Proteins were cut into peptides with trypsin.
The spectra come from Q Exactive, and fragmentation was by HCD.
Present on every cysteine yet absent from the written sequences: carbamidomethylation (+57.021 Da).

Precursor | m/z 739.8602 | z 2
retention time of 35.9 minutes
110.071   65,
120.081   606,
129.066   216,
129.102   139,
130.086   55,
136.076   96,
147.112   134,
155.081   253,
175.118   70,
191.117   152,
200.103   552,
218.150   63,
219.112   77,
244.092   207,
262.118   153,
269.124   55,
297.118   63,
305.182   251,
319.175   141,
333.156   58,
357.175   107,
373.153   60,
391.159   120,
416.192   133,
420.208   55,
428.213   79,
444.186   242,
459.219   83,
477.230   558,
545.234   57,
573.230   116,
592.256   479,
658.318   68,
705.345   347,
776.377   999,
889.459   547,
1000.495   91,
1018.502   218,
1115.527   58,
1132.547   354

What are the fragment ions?
147.112 = y1 +K, 218.150 = y2 +A, 305.182 = y3 +S, 420.208 = y4 +D, 477.230 = y5 +G, 592.256 = y6 +D, 705.345 = y7 +I, 776.377 = y8 +A, 889.459 = y9 +I, 1018.502 = y10 +E, 1132.547 = y11 +N, 129.066 = b2 +GA, 200.103 = b3 +A, 129.102 = y1-H2O, 130.086 = y1-NH3, 459.219 = y5-H2O, 1000.495 = y10-H2O, 1115.527 = y11-NH3, 444.186 = b5-NH3, 573.230 = b6-NH3, 191.117 = AF-CO internal, 219.112 = AF internal, 244.092 = NE internal, 262.118 = FN internal, 333.156 = AFN internal, 357.175 = NEI internal, 373.153 = FNE-H2O internal, 391.159 = FNE internal, 428.213 = NEIA internal, 120.081 = Imm-F

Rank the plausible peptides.
1. GAAFNEIAIDGDSAK (confidence 99%)

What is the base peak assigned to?
Ion: y8. m/z: 776.377. Corresponds to the last 8 residues (AIDGDSAK), charge 1+.

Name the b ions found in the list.
b2 and b3.

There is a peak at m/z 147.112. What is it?
That peak, m/z 147.112, is y1: the last residue (K), charge 1+.